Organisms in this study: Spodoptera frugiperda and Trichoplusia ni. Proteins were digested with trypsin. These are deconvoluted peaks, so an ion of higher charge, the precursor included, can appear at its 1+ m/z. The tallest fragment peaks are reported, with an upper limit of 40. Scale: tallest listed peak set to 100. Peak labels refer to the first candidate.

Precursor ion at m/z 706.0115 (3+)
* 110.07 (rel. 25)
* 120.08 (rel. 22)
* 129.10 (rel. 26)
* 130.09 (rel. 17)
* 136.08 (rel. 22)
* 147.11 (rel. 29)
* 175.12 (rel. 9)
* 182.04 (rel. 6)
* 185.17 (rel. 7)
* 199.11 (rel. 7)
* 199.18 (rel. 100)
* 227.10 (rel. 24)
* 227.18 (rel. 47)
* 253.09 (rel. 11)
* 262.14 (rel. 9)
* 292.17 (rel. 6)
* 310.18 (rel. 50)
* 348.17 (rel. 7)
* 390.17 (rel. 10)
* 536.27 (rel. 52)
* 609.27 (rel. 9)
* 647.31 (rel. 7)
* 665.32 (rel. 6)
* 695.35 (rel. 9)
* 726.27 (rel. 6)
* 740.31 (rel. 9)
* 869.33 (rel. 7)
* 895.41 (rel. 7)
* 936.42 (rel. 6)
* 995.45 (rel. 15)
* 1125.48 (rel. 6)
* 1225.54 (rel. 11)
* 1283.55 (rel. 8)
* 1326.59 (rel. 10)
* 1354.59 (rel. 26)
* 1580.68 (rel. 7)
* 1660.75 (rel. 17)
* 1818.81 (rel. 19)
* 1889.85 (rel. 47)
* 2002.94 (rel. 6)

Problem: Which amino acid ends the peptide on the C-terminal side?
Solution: K, that is, lysine.

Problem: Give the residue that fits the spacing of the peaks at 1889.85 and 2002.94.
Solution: The peaks are 113.09 apart, matching leucine or isoleucine (L/I) with residue mass 113.08.

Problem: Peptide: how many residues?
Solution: It has 19 residues.

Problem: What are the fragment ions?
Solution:
m/z 129.10: y1-H2O
m/z 130.09: y1-NH3
m/z 136.08: immonium Y
m/z 147.11: y1
m/z 199.11: internal-EP-CO
m/z 199.18: a2
m/z 227.10: internal-EP
m/z 227.18: b2
m/z 292.17: y2-H2O
m/z 310.18: y2
m/z 390.17: internal-PEY
m/z 536.27: y4
m/z 647.31: y5-H2O
m/z 665.32: y5
m/z 895.41: y7
m/z 936.42: y17-H2O++
m/z 1660.75: y14
m/z 1818.81: y16
m/z 1889.85: y17
m/z 2002.94: y18

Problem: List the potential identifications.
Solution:
1. LLASAPRPDANDTEEPEYK [firm]

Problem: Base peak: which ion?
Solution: m/z 199.18 is assigned as a2, that is, the first 2 residues (LL), charge 1+, minus CO.